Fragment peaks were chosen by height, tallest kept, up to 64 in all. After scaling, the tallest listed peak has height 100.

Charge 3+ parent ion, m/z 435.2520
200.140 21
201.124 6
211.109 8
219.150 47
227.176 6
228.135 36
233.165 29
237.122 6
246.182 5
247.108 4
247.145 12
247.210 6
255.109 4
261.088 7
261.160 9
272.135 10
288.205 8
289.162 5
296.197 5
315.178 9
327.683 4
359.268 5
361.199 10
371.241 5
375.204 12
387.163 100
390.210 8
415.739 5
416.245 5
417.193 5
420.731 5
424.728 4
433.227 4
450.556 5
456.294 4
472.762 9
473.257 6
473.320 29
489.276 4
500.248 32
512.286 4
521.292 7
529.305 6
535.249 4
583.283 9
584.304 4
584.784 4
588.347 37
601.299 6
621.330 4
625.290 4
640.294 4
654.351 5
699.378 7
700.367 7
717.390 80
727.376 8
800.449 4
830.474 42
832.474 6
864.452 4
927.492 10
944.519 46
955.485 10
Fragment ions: 717.390 y5 | 219.150 a2 | 944.519 y7 | 830.474 y6 | 588.347 y4 | 228.135 int LN | 233.165 int FL-CO | 473.320 y3 | 200.140 int LN-CO | 375.204 int FLN | 247.145 b2 | 927.492 y7-NH3 | 261.160 int FL | 472.762 y7^2+ | 288.205 y2 | 699.378 b6-NH3 | 700.367 y5-NH3 | 529.305 y8^2+ | 415.739 y6^2+ | 456.294 y3-NH3
Peptide candidates:
- VFLNIEDK[+57.0215]LR	90%
Mods: carbamidomethylation on K8
Molecular formula: C59H98N16O17
Theoretical neutral mass: 1302.7296 Da
Mass error: +3.5 ppm
Cleavages seen: 7 of 9
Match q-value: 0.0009
Measured neutral mass: 1302.734 Da

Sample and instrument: Sample origin: Galleria mellonella. Experimental condition: material: saliva; time: larva; medium: beeswax. The peptides come from proteins digested with trypsin. These spectra were measured on Q Exactive HF.